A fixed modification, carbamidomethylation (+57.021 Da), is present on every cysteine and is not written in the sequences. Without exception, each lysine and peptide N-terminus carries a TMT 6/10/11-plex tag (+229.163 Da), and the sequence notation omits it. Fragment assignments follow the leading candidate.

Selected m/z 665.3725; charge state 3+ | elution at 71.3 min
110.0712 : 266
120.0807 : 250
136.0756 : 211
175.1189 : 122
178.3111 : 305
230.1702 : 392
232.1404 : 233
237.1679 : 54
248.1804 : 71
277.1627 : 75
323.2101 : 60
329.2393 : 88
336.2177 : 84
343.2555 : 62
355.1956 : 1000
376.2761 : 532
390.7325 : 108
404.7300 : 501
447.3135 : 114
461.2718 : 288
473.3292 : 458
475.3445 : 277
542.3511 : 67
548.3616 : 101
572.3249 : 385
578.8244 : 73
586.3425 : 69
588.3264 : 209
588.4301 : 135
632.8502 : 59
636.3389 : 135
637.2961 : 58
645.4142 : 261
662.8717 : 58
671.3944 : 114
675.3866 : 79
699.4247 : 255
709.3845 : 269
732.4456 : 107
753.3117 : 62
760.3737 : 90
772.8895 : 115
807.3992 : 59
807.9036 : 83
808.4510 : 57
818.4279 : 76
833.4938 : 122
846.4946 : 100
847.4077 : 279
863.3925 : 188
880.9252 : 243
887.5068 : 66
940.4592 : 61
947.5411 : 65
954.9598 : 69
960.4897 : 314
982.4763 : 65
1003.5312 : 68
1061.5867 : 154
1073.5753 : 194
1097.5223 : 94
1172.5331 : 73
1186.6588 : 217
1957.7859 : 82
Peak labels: y1 at 175.1189, y4 at 588.3264, y6 at 760.3737, y7 at 847.4077, y8 at 960.4897, y9 at 1073.5753, y10 at 1186.6588, b3 at 572.3249, b4 at 709.3845, b4^2+ at 355.1956, b5 at 808.4510, b5^2+ at 404.7300, b6^2+ at 461.2718, imm. H at 110.0712, imm. Y at 136.0756, whole tag at 230.1702
Rank 1: NVEHVLILSGDHLYR
Estimated confidence: 98%
Modifications: only the fixed ones
Formula: C87[13C]4H145N24[15N]O25
Calculated monoisotopic mass: 1993.0948 Da
Precursor error: +0.4 ppm
Matched intensity: 44%
Backbone bonds with an ion: 9 of 14
Observed mass: 1993.096 Da

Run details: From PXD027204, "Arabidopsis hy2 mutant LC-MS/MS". This one is from Arabidopsis thaliana. Seedlings lysed in urea/SDS buffer, FASP digestion, TMT6 labelling, offline pre-fractionation on Ultimate 3000, nano-LC-MS/MS on Orbitrap Fusion Lumos with EASY-nLC; Proteome Discoverer 2.1 and Scaffold Q+. The protein sample was treated with trypsin for digestion. The peptide ions were fragmented by HCD; the mass spectrometer was Orbitrap Fusion Lumos.